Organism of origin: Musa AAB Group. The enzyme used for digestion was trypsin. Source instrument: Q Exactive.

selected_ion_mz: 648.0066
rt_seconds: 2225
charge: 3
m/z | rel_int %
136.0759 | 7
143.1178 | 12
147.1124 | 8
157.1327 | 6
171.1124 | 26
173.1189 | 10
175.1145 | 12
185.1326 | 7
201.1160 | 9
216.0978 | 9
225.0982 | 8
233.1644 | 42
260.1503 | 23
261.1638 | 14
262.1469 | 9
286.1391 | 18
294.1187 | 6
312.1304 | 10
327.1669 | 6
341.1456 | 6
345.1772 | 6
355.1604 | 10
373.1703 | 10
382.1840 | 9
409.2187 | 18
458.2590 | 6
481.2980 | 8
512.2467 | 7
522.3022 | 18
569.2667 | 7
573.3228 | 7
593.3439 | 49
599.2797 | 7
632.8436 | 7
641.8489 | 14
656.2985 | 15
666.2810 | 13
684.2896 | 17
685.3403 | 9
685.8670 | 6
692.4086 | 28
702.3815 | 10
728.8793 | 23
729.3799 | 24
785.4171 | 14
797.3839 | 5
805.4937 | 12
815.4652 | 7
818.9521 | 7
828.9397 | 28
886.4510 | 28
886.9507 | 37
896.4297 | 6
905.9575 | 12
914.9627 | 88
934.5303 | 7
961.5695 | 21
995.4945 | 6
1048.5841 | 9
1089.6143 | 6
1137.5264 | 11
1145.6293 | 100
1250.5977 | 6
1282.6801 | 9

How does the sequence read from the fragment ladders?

Neutral precursor mass: 1940.998 Da, from m/z 648.0066 at charge 3+.

From the C-terminus, the y series, with water plus one proton (19.018) as its origin:
y2 262.1469: +243.1291 = a mass that would fit D + K, or R + S
y3 409.2187: +147.0718 = F
y4 522.3022: +113.0835 = L/I
y5 593.3439: +71.0417 = A
y6 692.4086: +99.0647 = V
y7 805.4937: +113.0851 = L/I
y8 934.5303: +129.0366 = E
y9 1048.5841: +114.0538 = N
y10 1145.6293: +97.0452 = P
y11 1282.6801: +137.0508 = H
The gap from the last y ion to the whole peptide (MH+) is 659.33, which corresponds to a stretch of undetermined residues

b ladder, read from the N-terminal end, beginning with a proton (1.007):
b2 171.1124: +170.1051 = a mass that would fit A + V, or G + L/I
b3 286.1391: +115.0267 = D
b4 373.1703: +87.0312 = S
b? 797.3839: +424.2136 = a stretch of undetermined residues
b? 1137.5264: +340.1425 = a stretch of undetermined residues
b? 1250.5977: +113.0713 = L/I

Joining the ladders at b 373.1703 and y 1282.6801: 287.16 = a stretch of undetermined residues

These singly charged ions give only part of the sequence: [170.1051]DS[287.16]HPNELVALF[243.1291]. Read L as L or I.

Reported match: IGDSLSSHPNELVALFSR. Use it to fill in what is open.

Gap 170.1051 -> IG (170.106)
Gap 287.16 -> LSS (287.148)
Gap 243.1291 -> SR (243.133)
Peptide mass: 1940.996 Da (calculated).

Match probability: 99%
Annotated peaks:
ion	m/z
y(2)	262.1469
y(3)	409.2187
y(4)	522.3022
y(5)	593.3439
y(6)	692.4086
y(7)	805.4937
y(8)	934.5303
y(9)	1048.5841
y(10)	1145.6293
y(10)(2+)	573.3228
y(11)	1282.6801
y(11)(2+)	641.8489
y(13)(2+)	728.8793
y(14)(2+)	785.4171
y(15)(2+)	828.9397
y(16)(2+)	886.4510
y(17)(2+)	914.9627
b(2)	171.1124
b(3)	286.1391
b(4)	373.1703
b(8)	797.3839
b(11)	1137.5264
b(11)(2+)	569.2667
b(12)	1250.5977
y(11)-H2O(2+)	632.8436
y(17)-H2O(2+)	905.9575
b(4)-H2O	355.1604
a(2)	143.1178
a(4)	345.1772
internal SH	225.0982
internal SSH-H2O	294.1187
internal SSH	312.1304
internal PNE	341.1456
y(13)(2+) 13C	729.3799
y(16)(2+) 13C	886.9507